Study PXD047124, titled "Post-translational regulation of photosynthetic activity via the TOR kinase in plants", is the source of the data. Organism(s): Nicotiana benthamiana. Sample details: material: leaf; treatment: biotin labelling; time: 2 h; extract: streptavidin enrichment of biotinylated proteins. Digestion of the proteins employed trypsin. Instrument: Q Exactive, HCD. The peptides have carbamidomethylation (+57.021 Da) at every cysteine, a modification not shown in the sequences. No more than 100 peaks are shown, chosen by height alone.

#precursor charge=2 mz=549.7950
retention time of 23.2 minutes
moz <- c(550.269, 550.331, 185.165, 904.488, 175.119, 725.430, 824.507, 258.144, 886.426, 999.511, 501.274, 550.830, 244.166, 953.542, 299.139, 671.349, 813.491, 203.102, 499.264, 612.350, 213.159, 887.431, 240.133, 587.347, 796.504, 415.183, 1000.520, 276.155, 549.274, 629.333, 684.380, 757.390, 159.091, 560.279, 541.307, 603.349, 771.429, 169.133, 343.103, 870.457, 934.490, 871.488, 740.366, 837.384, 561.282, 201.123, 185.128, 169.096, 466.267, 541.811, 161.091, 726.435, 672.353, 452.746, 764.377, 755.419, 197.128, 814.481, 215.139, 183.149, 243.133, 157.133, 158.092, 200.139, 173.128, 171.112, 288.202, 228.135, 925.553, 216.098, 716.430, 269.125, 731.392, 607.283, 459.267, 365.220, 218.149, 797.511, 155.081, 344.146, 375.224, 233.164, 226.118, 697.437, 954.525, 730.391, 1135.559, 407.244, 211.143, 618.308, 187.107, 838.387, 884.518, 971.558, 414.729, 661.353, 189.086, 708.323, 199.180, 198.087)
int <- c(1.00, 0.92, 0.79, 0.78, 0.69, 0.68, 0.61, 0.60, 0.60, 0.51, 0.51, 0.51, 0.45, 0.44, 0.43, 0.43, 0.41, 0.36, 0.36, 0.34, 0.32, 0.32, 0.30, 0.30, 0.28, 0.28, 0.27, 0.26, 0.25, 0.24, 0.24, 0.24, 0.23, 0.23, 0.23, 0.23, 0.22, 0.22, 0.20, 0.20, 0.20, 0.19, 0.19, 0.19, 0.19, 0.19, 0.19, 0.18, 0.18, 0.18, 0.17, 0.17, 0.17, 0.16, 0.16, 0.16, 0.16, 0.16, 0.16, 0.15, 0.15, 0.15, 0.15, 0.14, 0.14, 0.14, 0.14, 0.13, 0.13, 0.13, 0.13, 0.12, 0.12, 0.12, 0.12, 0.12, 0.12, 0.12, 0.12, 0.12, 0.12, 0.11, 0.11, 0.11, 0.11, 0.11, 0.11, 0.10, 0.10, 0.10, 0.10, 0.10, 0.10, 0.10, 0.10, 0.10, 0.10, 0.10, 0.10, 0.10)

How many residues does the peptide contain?
9 residues in total.

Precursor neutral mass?
1097.575 Da, obtained as 2 × (m/z − 1.00728).

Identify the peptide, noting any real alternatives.
VLEQYTFAK, probability 99%

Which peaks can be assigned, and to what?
[(185.17, "a2"), (200.14, "y2-18"), (201.12, "y2-17"), (213.16, "b2"), (218.15, "y2"), (365.22, "y3"), (466.27, "y4"), (629.33, "y5"), (740.37, "y6-17"), (757.39, "y6"), (886.43, "y7"), (887.43, "y7 M+1"), (999.51, "y8"), (1000.52, "y8 M+1")]

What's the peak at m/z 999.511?
The m/z 999.511 peak is y8, meaning the last 8 residues (LEQYTFAK), charge 1+.